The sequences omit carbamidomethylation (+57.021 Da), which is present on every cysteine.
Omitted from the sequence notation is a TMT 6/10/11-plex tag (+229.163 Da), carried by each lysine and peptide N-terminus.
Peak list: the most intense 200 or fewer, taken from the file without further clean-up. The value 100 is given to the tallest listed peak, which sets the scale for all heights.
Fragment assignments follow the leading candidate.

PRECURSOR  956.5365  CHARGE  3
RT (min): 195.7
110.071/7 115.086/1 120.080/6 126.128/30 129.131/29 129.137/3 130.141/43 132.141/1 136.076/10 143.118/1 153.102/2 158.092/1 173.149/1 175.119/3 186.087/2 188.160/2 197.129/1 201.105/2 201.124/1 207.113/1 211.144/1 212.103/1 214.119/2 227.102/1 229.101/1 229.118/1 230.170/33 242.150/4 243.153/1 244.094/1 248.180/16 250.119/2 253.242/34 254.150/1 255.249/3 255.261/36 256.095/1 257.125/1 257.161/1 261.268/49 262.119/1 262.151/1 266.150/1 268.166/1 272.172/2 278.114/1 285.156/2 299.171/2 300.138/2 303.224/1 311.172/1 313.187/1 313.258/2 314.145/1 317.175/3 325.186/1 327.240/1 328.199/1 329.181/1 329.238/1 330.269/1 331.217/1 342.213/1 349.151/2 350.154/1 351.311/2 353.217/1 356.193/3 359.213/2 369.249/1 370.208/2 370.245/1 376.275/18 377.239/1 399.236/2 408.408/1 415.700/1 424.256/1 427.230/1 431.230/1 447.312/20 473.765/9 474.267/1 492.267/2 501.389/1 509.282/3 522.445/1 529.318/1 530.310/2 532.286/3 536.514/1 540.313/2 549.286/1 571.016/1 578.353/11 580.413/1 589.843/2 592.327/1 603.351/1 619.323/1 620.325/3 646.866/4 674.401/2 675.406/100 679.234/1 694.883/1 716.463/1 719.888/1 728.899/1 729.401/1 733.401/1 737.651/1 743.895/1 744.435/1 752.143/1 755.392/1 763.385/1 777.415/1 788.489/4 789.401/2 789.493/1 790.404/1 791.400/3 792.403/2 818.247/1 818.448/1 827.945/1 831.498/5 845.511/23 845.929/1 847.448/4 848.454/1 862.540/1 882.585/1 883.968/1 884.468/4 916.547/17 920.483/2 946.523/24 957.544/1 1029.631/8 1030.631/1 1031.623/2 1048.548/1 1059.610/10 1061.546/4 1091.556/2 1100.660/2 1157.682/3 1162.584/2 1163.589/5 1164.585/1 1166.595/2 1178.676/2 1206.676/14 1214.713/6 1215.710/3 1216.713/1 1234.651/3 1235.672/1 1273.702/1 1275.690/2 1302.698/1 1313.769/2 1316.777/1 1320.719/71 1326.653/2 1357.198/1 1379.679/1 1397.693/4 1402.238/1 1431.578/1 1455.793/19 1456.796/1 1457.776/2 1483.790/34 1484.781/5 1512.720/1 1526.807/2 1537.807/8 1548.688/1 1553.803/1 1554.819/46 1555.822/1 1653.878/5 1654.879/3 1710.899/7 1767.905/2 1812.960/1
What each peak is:
376.275,y1 +K
447.312,y2 +A
578.353,y3 +M
675.406,y4 +P
788.489,y5 +L
845.511,y6 +G
916.547,y7 +A
1029.631,y8 +L
1100.660,y9 +A
1157.682,y10 +G
1214.713,y11 +G
1313.769,y12 +V
359.213,b1 +E
716.463,b2 +K
831.498,b3 +D
946.523,b4 +D
473.765,b4^2
1059.610,b5 +I
530.310,b5^2
1206.676,b6 +F
1320.719,b7 +N
1483.790,b8 +Y
1554.819,b9 +A
1653.878,b10 +V
1710.899,b11 +G
884.468,b12^2 +G
1302.698,b7-18
818.448,b10-18^2
847.448,b11-17^2
331.217,a1
1178.676,a6
1455.793,a8
186.087,internal-GGA
201.105,internal-PM-28
201.124,internal-DI-28
211.144,internal-LP
214.119,internal-VGG
229.101,internal-PM
229.118,internal-DI
242.150,internal-GAL
250.119,internal-NY-28
262.119,internal-FN
268.166,internal-GLP
278.114,internal-NY
285.156,internal-AVGG
299.171,internal-GGAL
300.138,internal-PMA
313.187,internal-GALA
349.151,internal-NYA
120.080,immonium F
136.076,immonium Y
230.170,cleaved tag
126.128,reporter
129.131,reporter
129.137,reporter
130.141,reporter
243.153,internal-GAL M+1
350.154,internal-NYA M+1
474.267,b4^2 M+1
789.493,y5 M+1
1030.631,y8 M+1
1215.710,y11 M+1
1216.713,y11 M+2
1456.796,a8 M+1
1484.781,b8 M+1
1555.822,b9 M+1
1654.879,b10 M+1
Peptide matches:
#1 EKDDIFNYAVGGALAGLPMAK, 99%
Monoisotopic mass: 2866.5871 Da
Error: +0.2 ppm
Intensity explained: 68%
Bonds covered: 20 of 20
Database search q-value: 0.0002
Organism: Mytilus galloprovincialis
Neutral mass: 2866.588 Da
Residues the ladder does not order: none

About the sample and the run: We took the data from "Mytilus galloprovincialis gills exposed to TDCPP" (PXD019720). The material is from Mytilus galloprovincialis. Experimental condition: run type: fraction series; material: gills; mixed conditions: control, solvent control (acetone) and TDCPP 10 µg/L at 7 and 28 days; extract: high pH reversed-phase peptide fraction; fraction: fraction 7. Digestion enzyme: trypsin. The instrument was LTQ Orbitrap Elite.